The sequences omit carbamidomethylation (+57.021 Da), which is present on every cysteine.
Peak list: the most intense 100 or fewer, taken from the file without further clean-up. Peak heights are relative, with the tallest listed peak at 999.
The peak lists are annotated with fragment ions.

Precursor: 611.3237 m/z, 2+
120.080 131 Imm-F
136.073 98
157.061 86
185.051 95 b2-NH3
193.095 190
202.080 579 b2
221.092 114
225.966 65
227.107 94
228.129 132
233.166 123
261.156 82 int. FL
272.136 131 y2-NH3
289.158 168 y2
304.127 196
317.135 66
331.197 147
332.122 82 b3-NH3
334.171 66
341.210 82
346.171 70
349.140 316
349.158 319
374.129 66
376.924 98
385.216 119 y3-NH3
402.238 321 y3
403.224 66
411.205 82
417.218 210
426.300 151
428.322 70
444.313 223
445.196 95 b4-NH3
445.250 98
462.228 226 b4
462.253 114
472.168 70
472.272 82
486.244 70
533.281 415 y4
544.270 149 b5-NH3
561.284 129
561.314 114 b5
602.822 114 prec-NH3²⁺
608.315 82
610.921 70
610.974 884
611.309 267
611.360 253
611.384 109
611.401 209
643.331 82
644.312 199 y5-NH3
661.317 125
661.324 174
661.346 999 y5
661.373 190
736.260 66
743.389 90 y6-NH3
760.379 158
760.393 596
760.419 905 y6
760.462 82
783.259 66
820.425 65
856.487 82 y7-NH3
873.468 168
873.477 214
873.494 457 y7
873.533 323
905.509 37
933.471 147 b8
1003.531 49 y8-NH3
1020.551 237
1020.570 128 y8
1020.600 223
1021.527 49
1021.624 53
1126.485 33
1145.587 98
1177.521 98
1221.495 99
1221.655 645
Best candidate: SNFLVQMLNR
Estimated confidence: 0.99
PTMs: none
Formula: C53H88N16O15S
Bonds covered: 7 of 9
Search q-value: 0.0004

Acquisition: Proteins were digested with trypsin.